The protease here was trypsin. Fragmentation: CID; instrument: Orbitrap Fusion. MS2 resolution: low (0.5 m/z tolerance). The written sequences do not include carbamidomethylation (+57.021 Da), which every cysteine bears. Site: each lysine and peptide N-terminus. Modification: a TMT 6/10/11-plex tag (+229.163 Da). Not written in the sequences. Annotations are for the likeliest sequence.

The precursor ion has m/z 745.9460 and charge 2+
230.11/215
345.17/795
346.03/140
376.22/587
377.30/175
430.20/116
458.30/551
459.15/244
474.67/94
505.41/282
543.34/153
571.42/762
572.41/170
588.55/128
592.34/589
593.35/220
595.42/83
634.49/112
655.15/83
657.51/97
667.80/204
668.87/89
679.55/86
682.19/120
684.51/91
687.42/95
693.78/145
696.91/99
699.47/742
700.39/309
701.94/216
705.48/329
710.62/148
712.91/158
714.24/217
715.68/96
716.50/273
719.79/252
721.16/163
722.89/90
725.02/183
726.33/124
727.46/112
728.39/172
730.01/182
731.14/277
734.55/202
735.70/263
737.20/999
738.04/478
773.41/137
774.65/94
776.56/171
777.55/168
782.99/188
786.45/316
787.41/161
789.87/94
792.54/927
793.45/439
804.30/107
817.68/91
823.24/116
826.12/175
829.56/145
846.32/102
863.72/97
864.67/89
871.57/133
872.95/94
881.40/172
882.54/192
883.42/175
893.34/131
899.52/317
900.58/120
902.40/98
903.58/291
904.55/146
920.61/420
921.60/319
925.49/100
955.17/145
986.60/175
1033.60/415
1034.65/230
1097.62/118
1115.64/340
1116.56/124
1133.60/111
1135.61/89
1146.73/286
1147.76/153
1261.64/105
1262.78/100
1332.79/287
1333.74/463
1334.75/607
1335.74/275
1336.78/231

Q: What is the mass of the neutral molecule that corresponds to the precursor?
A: Taking the proton mass 1.00728 off the m/z and then multiplying by 2 gives 1489.877 Da.

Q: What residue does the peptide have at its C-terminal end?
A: K (lysine).

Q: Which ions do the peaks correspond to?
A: p-18^2+ at 737.20; y5 at 792.54; b1 at 345.17; b3 at 571.42; b4 at 699.47; y3 at 592.34; y1 at 376.22; b2 at 458.30; y5 isotope at 793.45; y6 at 920.61; y7 at 1033.60; b8 at 1115.64; y4 at 705.48; b6 at 899.52; b5 at 786.45; b4 isotope at 700.39; y8 at 1146.73; y2 at 505.41; y7 isotope at 1034.65; y3 isotope at 593.35; b6-17 at 882.54; y1 isotope at 377.30; b7 at 986.60; b3 isotope at 572.41; b5 isotope at 787.41; a3 at 543.34; y8 isotope at 1147.76; b8 isotope at 1116.56; b6 isotope at 900.58; b8-18 at 1097.62; y4-18 at 687.42

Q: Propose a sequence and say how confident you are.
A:
1. DLLQSLSEK | firm

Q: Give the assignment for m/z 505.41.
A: m/z 505.41 is y2: the last 2 residues (EK), charge 1+.

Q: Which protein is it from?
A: Regulator of G-protein signaling 20 (RGS20, O76081), residues 376 to 384.